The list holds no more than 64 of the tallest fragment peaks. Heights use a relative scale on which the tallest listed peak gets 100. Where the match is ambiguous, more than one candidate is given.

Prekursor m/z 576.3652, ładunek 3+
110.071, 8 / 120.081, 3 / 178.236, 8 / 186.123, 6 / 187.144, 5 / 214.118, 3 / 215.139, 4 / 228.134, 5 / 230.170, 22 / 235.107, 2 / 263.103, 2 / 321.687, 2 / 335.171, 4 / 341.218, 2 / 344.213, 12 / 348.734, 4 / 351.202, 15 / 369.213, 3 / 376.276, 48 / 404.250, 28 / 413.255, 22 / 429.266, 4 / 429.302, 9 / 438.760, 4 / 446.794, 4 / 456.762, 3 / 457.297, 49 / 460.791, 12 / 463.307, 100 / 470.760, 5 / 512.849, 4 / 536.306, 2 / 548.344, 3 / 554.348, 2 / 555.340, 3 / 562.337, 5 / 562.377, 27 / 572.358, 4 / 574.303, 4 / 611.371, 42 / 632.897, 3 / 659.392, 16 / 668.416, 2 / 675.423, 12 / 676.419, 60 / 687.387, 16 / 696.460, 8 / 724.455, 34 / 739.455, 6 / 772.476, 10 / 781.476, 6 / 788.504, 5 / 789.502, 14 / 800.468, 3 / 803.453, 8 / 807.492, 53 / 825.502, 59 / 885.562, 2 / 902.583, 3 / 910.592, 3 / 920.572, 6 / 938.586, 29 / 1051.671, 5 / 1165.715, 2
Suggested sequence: (+229.16)-NIPGITLLNVSK(+229.16), probability 0.99
Elemental formula: C73[13C]8H141N17[15N]2O21; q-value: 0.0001; Source protein: Large ribosomal subunit protein uL4 (RPL4, A0ABI7XSW3); Location: 246-257; Measured neutral mass: 1726.074 Da
Fragment assignments: 186.123 internal NV-CO | 187.144 internal IT-CO | 214.118 internal NV | 215.139 internal IT | 228.134 internal LN | 230.170 cleaved tag | 341.218 internal LLN | 344.213 b1+ | 369.213 internal PGIT | 376.276 y1+ | 429.302 a2+ | 457.297 b2+ | 463.307 y2+ | 554.348 b3+ | 562.377 y3+ | 611.371 b4+ | 659.392 y4-NH3+ | 676.419 y4+ | 696.460 a5+ | 724.455 b5+ | 772.476 y5-NH3+ | 789.502 y5+ | 807.492 b6-H2O+ | 825.502 b6+ | 885.562 y6-NH3+ | 902.583 y6+ | 910.592 a7+ | 920.572 b7-H2O+ | 938.586 b7+ | 1051.671 b8+ | 1165.715 b9+
Probable second peptide in the scan: (+229.16)-M(+15.99)ELLAHLLGEK(+229.16) (3+, m/z 576.68): 562.337 y3+ | 675.423 y4+ | 788.504 y5+ | 803.453 b5+

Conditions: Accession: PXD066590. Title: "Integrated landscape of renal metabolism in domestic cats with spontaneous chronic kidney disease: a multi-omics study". organism=Felis catus. The sample: material: kidney medulla. Proteins were digested with trypsin. Instrument used: Orbitrap Fusion Lumos.